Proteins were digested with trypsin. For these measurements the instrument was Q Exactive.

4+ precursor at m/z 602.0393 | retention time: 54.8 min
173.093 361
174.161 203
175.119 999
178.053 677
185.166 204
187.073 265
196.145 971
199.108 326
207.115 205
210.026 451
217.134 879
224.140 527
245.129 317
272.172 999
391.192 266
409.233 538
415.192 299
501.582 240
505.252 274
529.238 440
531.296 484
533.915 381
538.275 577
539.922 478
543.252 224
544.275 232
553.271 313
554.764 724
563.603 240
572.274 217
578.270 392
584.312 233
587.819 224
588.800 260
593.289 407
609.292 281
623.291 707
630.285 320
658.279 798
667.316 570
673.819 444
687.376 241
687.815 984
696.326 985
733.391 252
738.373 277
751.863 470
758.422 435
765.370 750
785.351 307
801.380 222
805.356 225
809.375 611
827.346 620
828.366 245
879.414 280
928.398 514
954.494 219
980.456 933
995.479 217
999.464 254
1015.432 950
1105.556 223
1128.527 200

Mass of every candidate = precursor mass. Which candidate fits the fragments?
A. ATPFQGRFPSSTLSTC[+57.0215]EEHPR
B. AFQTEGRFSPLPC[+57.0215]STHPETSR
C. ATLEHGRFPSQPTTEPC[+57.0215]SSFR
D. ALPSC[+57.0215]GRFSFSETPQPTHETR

Option A, ATPFQGRFPSSTLSTC[+57.0215]EEHPR.

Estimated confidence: very high
Annotation:
y1 175.119
y2 272.172
y3 409.233
y4 538.275
y5 667.316
y6 827.346
y7 928.398
y8 1015.432
y9 1128.527
b2 173.093
b11++ 588.800